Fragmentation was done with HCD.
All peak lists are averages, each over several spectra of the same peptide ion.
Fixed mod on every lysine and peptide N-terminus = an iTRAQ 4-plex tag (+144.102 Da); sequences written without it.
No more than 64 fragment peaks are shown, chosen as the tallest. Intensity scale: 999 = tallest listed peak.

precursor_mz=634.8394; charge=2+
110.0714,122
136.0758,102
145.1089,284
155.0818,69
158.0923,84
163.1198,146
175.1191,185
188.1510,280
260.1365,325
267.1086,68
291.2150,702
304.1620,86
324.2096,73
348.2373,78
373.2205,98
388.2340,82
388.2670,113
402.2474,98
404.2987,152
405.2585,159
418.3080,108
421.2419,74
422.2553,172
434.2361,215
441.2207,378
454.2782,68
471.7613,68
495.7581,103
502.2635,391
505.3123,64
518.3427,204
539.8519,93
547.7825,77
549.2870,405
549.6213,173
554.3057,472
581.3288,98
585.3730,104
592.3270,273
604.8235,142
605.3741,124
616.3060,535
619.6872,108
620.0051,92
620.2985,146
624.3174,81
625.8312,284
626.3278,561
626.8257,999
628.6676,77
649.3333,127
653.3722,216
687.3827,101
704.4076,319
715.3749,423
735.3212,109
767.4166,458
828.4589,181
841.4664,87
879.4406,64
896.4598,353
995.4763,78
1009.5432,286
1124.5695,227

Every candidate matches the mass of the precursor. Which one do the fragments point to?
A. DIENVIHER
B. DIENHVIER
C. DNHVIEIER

A; DIENVIHER.

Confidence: 99%
Assigned peaks: 110.0714 is imm H, 145.1089 is intact tag, 158.0923 is y1-NH3, 175.1191 is y1, 260.1365 is b1, 267.1086 is int(HE), 304.1620 is y2, 373.2205 is b2, 441.2207 is y3, 502.2635 is b3, 547.7825 is b8(2+), 554.3057 is y4, 616.3060 is b4, 625.8312 is precursor-H2O(2+), 626.3278 is precursor-NH3(2+), 653.3722 is y5, 687.3827 is a5, 715.3749 is b5, 767.4166 is y6, 828.4589 is b6, 879.4406 is y7-NH3, 896.4598 is y7, 1009.5432 is y8